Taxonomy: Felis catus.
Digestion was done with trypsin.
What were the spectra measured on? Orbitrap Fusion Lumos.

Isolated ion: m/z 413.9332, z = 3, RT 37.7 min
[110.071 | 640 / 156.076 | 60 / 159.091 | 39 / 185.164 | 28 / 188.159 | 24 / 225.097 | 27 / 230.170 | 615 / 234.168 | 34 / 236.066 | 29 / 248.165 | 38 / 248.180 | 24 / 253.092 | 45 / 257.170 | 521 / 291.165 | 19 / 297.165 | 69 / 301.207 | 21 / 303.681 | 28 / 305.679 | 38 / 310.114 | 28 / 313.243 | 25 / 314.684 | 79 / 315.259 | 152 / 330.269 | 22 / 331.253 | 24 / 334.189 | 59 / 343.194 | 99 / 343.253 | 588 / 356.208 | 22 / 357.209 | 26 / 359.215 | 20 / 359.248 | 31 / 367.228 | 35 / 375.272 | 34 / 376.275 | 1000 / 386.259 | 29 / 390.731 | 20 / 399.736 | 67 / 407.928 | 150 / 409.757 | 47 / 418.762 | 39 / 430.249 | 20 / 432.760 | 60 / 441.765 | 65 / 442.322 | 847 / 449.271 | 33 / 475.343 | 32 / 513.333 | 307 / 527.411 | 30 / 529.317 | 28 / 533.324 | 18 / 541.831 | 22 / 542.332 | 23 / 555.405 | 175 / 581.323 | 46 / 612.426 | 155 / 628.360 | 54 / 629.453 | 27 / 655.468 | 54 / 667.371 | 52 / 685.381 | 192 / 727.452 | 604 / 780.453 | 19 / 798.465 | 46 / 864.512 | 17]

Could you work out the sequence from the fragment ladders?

The neutral mass is 1238.778 Da for the 3+ precursor at m/z 413.9332.

y series, C-terminal residue first, counted from water plus a proton (19.018):
y1 376.275: +357.257 = K(+229.16)
y2 513.333: +137.058 = H
y3 628.360: +115.027 = D
y4 685.381: +57.021 = G
y5 798.465: +113.084 = L/I
What remains between the final y ion and the whole peptide (MH+)? 441.32 = possibly L/I + V, after taking off the terminal +229.16

b series, read from the N-terminus, starting from a proton (1.007):
b1 343.253: +342.246 = L/I with the terminal +229.16
b2 442.322: +99.069 = V
b3 555.405: +113.083 = L/I
b4 612.426: +57.021 = G
b5 727.452: +115.026 = D
b6 864.512: +137.060 = H
Delta (MH+ - H2O - last b): 357.26 = K(+229.16)

The peptide in the match is [TMT6plex]-LVIGDHK[TMT6plex], at 1238.775 Da by calculation. Telling L from I takes more than these masses.

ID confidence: 0.99
Labelled peaks:
- 376.275: y1
- 513.333: y2
- 257.170: y2(2+)
- 628.360: y3
- 314.684: y3(2+)
- 685.381: y4
- 343.194: y4(2+)
- 798.465: y5
- 399.736: y5(2+)
- 449.271: y6(2+)
- 343.253: b1
- 442.322: b2
- 555.405: b3
- 612.426: b4
- 727.452: b5
- 864.512: b6
- 432.760: b6(2+)
- 359.248: y1-17
- 305.679: y3-18(2+)
- 667.371: y4-18
- 334.189: y4-18(2+)
- 780.453: y5-18
- 390.731: y5-18(2+)
- 315.259: a1
- 527.411: a3
- 407.928: precursor-18(3+)
- 225.097: int DH-28
- 253.092: int DH
- 310.114: int GDH
- 110.071: Imm-H
- 230.170: cleaved tag